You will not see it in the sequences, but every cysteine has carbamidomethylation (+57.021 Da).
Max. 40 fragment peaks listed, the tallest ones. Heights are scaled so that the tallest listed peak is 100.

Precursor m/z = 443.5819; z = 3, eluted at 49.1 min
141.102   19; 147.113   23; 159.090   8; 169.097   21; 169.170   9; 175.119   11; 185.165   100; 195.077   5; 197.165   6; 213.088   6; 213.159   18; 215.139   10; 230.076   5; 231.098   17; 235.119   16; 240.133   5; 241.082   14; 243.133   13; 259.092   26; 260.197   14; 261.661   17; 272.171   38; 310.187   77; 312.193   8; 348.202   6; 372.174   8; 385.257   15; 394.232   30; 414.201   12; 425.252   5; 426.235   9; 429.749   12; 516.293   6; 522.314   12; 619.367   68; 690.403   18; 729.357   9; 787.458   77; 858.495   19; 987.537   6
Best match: VIEEAPAPHIPR (firm)
Modifications: none | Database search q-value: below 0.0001 | Protein match: Biotin carboxylase (accC, Q1LIT9) | Position in protein: 261-272
Marked peaks: 141.102 internal AP-CO, 169.097 internal AP, 175.119 y1, 185.165 a2, 213.159 b2, 215.139 internal IE-CO, 231.098 internal EE-CO, 235.119 internal PH, 240.133 internal APA, 241.082 internal EE-H2O, 243.133 internal IE, 259.092 internal EE, 261.661 y4²⁺, 272.171 y2, 310.187 y5²⁺, 348.202 internal PHI, 372.174 internal IEE, 385.257 y3, 394.232 y7²⁺, 429.749 y8²⁺, 516.293 internal PAPHI, 522.314 y4, 619.367 y5, 690.403 y6, 787.458 y7, 858.495 y8, 987.537 y9

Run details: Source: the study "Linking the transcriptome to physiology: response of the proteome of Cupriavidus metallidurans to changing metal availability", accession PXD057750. The analysed material came from Cupriavidus metallidurans CH34. Recorded for this sample: medium: Tris-buffered mineral salt medium with sodium gluconate. The digesting enzyme was trypsin. Instrument and fragmentation method: Orbitrap Exploris 480, HCD.